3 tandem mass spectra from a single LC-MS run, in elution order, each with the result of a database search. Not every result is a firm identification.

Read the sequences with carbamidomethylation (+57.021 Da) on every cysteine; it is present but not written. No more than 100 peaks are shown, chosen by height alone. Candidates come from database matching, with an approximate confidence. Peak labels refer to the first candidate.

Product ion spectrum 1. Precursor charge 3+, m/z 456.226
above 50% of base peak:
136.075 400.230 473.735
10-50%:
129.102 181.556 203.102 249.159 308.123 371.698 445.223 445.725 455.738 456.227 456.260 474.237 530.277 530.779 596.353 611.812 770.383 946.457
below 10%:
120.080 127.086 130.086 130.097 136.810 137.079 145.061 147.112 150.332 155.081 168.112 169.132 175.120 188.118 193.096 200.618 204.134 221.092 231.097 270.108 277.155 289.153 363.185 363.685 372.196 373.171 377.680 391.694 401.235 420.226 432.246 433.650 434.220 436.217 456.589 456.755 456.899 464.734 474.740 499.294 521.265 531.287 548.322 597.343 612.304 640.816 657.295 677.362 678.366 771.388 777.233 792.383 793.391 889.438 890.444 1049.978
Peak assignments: 127.086 GP-CO internal; 129.102 y1-H2O; 130.086 y1-NH3; 136.075 imm(Y); 137.079 imm(Y) 13C; 145.061 b2; 147.112 y1; 155.081 GP internal; 193.096 GY-CO internal; 221.092 GY internal; 249.159 YL-CO internal; 270.108 GPD internal; 277.155 YL internal; 308.123 b3; 436.217 y7-H2O++; 445.223 y7++; 445.725 y7++ 13C; 456.227 precursor+++; 464.734 y8-H2O++; 473.735 y8++; 474.237 y8++ 13C; 474.740 y8++ 13C2; 521.265 y9-H2O++; 530.277 y9++; 530.779 y9++ 13C; 531.287 y4-NH3; 548.322 y4; 611.812 y10++; 677.362 y5; 678.366 y5 13C; 792.383 y6; 793.391 y6 13C; 889.438 y7; 890.444 y7 13C; 946.457 y8
Possible identities:
#1 SGYLGPDESKWK (high)
Elemental formula: C62H91N15O20
Peptide ends: one end was not made by the enzyme

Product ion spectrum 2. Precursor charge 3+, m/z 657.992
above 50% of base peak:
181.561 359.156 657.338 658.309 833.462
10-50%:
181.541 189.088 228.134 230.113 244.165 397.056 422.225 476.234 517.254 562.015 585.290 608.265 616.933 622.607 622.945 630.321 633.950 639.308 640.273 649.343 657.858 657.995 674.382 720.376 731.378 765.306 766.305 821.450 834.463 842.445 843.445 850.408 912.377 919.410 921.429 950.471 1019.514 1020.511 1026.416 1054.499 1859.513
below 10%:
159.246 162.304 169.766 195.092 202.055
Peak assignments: no ion series assigned
Possible identities: unknown

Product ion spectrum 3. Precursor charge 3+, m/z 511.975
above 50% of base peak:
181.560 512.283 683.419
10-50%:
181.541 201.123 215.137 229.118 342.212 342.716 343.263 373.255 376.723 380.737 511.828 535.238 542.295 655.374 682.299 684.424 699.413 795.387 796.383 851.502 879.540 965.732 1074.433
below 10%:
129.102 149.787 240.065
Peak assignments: 342.212 y6++; 342.716 y6++ 13C; 373.255 y3; 376.723 b7++; 542.295 b5; 655.374 b6; 683.419 y6; 684.424 y6 13C; 851.502 b8; 879.540 y8
Possible identities:
#1 KDGQILPVPNVVVR (fairly high)
Elemental formula: C69H120N20O19
Peptide ends: one end was not made by the enzyme

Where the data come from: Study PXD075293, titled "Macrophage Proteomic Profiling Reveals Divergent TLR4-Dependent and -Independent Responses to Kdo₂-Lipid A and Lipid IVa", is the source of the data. The origin of the sample is Mus musculus. Recorded for this sample: strain: immortalized bone-marrow-derived macrophages (iBMDM); material: cells; genotype: AOAH knockout; treatment: Pam3CSK4 priming then transfected Kdo2-lipid A (double stimulation); time: 6 h priming then 24 h transfection. Proteins were digested with trypsin. Instrument: LTQ Orbitrap Elite; fragmentation: HCD.